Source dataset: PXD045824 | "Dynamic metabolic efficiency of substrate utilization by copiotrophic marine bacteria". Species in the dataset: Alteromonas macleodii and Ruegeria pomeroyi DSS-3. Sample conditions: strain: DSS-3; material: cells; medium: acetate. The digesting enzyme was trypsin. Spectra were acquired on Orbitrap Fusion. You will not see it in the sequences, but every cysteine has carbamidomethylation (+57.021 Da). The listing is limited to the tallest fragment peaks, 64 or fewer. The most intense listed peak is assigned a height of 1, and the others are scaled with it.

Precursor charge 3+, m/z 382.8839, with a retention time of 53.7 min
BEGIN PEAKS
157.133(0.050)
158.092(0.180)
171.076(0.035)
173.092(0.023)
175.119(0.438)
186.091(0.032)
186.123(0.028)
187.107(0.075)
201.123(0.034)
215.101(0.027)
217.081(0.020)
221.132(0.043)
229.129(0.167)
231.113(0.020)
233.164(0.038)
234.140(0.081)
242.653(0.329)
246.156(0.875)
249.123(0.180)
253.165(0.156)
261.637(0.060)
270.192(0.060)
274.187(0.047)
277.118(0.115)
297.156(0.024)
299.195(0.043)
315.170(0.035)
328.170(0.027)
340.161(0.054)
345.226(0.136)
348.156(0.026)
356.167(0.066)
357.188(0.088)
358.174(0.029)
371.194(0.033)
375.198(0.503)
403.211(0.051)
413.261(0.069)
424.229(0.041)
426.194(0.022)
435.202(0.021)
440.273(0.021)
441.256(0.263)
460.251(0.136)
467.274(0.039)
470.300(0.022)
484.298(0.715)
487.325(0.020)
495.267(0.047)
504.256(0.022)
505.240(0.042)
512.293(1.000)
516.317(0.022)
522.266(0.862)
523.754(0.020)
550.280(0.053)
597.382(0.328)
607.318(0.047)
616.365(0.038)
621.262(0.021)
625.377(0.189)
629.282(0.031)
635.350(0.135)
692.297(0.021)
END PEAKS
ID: IRNGAIFEAR
ID confidence: 99%
Mods: none | Elemental formula: C50H83N17O14 | Calculated mass: 1145.6305 Da | Backbone bonds with an ion: 7 of 9 | Protein's organism: Ruegeria pomeroyi | Stretches of unproven order: I1-R2, N3-G4
Fragment annotation:
- y(1)-17, 158.09
- y(1), 175.12
- b(4)^2, 221.13
- y(2)-17, 229.13
- y(2), 246.16
- internal FE-28, 249.12
- b(2)-17, 253.17
- y(4)^2, 261.64
- b(2), 270.19
- internal FE, 277.12
- internal RNG, 328.17
- internal FEA, 348.16
- y(3)-18, 357.19
- y(3)-17, 358.17
- y(3), 375.20
- a(4), 413.26
- b(4)-17, 424.23
- b(4), 441.26
- a(5), 484.30
- b(5)-17, 495.27
- y(4)-18, 504.26
- y(4)-17, 505.24
- b(5), 512.29
- y(4), 522.27
- a(6), 597.38
- b(6), 625.38
- y(5), 635.35